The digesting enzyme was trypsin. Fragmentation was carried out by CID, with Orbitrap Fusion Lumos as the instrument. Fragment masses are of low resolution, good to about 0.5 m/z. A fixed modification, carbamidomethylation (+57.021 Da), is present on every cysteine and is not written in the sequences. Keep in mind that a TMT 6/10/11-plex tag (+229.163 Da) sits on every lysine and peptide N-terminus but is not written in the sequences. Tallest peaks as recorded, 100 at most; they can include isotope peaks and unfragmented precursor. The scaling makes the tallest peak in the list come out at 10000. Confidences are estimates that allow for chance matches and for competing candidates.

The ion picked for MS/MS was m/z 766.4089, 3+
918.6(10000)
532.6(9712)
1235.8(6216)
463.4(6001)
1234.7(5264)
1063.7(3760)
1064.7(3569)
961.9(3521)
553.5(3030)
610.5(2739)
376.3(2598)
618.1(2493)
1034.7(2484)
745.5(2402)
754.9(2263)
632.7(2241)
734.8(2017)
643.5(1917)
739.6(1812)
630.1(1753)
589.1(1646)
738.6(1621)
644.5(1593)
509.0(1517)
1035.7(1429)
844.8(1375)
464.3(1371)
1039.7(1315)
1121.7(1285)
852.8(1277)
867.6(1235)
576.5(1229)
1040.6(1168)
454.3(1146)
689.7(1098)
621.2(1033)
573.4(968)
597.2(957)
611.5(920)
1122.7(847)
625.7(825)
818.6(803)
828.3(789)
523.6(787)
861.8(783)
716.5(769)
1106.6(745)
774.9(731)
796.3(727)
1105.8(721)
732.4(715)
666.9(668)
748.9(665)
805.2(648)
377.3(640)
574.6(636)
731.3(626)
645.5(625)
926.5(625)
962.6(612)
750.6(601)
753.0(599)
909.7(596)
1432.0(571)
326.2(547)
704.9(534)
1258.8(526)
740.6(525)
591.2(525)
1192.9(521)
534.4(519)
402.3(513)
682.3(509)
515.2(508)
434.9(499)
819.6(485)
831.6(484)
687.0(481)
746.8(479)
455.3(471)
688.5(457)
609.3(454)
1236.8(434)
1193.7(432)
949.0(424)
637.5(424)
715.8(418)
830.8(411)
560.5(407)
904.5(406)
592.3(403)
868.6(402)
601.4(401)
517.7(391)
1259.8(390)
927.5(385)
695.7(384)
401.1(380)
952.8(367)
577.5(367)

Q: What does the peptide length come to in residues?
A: Length: 17 residues.

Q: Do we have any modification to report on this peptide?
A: No, none.

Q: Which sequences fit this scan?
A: MLVASSSEAEPVEQFSK, firm

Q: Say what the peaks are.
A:
mz,ion
532.6,y7^2
463.4,y2
1234.7,b10
1063.7,y7
961.9,b16^2
553.5,b9^2
610.5,y3
376.3,y1
618.1,b10^2
1034.7,b8
632.7,y9^2
738.6,y4
509.0,b8-18^2
1035.7,b8+i
844.8,b14^2
464.3,y2+i
867.6,y5
573.4,b3
597.2,y8^2
611.5,y3+i
818.6,b6 or y13-18^2
377.3,y1+i
1192.9,y8
1193.7,y8+i
868.6,y5+i

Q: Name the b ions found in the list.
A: b3, b8, b9, b10, b14 and b16.

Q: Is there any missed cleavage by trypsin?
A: Missed sites: 0.

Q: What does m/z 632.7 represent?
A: m/z 632.7 = y9^2; the last 9 residues (AEPVEQFSK), charge 2+.